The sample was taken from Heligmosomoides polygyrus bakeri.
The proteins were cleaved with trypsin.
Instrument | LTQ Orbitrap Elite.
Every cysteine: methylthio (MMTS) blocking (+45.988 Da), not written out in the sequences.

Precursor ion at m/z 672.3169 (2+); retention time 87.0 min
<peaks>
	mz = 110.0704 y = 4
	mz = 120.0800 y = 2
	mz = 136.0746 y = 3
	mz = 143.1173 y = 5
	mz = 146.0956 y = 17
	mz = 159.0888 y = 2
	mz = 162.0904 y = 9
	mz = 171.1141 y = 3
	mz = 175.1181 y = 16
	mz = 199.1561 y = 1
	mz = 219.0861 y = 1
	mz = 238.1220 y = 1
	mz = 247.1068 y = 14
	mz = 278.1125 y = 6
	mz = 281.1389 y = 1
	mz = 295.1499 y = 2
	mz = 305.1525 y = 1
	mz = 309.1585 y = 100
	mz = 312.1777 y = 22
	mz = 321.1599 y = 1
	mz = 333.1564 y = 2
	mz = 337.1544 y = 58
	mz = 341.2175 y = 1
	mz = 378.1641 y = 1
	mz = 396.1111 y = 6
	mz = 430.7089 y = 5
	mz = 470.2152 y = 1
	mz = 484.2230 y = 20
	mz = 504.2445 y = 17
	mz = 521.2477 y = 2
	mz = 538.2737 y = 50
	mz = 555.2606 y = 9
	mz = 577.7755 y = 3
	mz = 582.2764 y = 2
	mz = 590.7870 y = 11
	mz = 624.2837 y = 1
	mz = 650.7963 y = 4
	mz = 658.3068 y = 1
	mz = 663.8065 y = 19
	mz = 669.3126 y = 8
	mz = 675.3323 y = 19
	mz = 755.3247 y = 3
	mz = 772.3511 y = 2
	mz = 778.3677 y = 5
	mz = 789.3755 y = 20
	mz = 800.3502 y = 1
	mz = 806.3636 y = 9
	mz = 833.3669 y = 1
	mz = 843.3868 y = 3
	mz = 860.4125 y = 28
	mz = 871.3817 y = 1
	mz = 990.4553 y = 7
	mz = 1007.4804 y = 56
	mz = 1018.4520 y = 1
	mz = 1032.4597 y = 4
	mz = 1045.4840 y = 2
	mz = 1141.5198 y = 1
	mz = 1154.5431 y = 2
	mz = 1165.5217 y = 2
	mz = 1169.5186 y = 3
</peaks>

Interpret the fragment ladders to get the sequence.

The neutral mass calculated from the precursor m/z 672.3169 and charge 2+ is 1342.619 Da.

The y ions, taken from the C-terminus, build up from water plus a proton (19.018):
y1 175.1181: +156.1003 = R
y2 312.1777: +137.0596 = H
y4 538.2737: +226.0960 = a gap, perhaps E + P
y5 675.3323: +137.0586 = H
y6 789.3755: +114.0432 = N
y7 860.4125: +71.0370 = A
y8 1007.4804: +147.0679 = F
y9 1154.5431: +147.0627 = F
The gap from the last y ion to the whole peptide (MH+) is 189.08, which corresponds to Y with the terminal +26.02

For the b series, read from the N-terminus and start from a proton (1.007):
b? 337.1544: +336.1471 = a gap of unknown composition
b? 484.2230: +147.0686 = F
b? 555.2606: +71.0376 = A
b? 806.3636: +251.1030 = a gap, perhaps H + N
b? 1032.4597: +226.0961 = a gap, perhaps E + P
b? 1169.5186: +137.0589 = H
Delta mass, final b ion to full peptide (MH+ minus water): 156.10 = R

Sequence with mass gaps: [Delta:H(2)C(2)]-YFFANH{226.0961}HR.

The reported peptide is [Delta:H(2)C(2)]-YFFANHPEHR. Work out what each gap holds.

226.0961: PE, 226.095 by calculation
Whole peptide: calculated 1342.621 Da, measured 1342.619.

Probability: 85%
Peak labels: immonium H (110.0704); immonium F (120.0800); immonium Y (136.0746); a1 (162.0904); y1 (175.1181); y2-17 (295.1499); a2 (309.1585); y2 (312.1777); FAN internal (333.1564); b2 (337.1544); y7^2 (430.7089); FANH internal (470.2152); b3 (484.2230); y8^2 (504.2445); y4-17 (521.2477); y4 (538.2737); b4 (555.2606); y9^2 (577.7755); y5-17 (658.3068); precursor-17^2 (663.8065); y5 (675.3323); y6-17 (772.3511); a6 (778.3677); y6 (789.3755); b6 (806.3636); y7-17 (843.3868); y7 (860.4125); y8-17 (990.4553); y8 (1007.4804); b8 (1032.4597); a9 (1141.5198); y9 (1154.5431); b9 (1169.5186)